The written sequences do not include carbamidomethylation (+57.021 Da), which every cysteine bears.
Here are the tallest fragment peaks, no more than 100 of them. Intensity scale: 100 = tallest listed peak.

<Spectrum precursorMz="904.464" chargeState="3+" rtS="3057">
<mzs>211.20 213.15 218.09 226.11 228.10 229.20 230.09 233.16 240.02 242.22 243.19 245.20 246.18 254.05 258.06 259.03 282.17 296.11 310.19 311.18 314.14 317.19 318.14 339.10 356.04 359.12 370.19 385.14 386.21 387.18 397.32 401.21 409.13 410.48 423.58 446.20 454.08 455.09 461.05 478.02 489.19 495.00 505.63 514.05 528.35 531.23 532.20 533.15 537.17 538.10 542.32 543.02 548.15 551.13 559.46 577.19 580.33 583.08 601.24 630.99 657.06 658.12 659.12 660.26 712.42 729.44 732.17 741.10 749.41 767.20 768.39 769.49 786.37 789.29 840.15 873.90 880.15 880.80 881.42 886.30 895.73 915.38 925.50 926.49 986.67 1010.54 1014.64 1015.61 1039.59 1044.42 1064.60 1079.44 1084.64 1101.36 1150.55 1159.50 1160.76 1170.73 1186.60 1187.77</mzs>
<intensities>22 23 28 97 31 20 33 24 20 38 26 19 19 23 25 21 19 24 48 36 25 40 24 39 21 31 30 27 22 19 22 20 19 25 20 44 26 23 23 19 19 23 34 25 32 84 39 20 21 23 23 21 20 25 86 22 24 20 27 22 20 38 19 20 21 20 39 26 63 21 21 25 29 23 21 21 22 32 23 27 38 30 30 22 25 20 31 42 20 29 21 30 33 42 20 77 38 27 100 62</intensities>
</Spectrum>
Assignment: LNQSNDRLCIPQIDEEQVLEGLK (high)
PTMs: only the fixed ones; Formula: C114H191N33O41S; Bond coverage: 12 of 22; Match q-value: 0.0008; Protein match: Branched-chain-amino-acid aminotransferase 2 (ilvK, P39576); Residues: 96-118; Species: Bacillus subtilis; Order not fixed by the main ion series: L1-N2, S4-C9, P11-I13, G21-K23
Peaks accounted for: 228.10 is b2, 242.22 is y2-18, 317.19 is y3, 356.04 is b3, 446.20 is y4, 559.46 is y5, 658.12 is y6, 659.12 is y6 M+1, 749.41 is y13(2+), 786.37 is y7, 915.38 is y8, 1044.42 is y9, 1101.36 is b9, 1159.50 is y10

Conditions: The sample was prepared from Bacillus subtilis subsp. subtilis NCIB 3610 = ATCC 6051 = DSM 10. Sample conditions: strain: NCIB 3610; material: pellicle biofilm cells; time: 28 h. enzyme=trypsin. Peptide fragmentation: HCD. Fragments were measured at unit resolution, so match them within 0.5 m/z.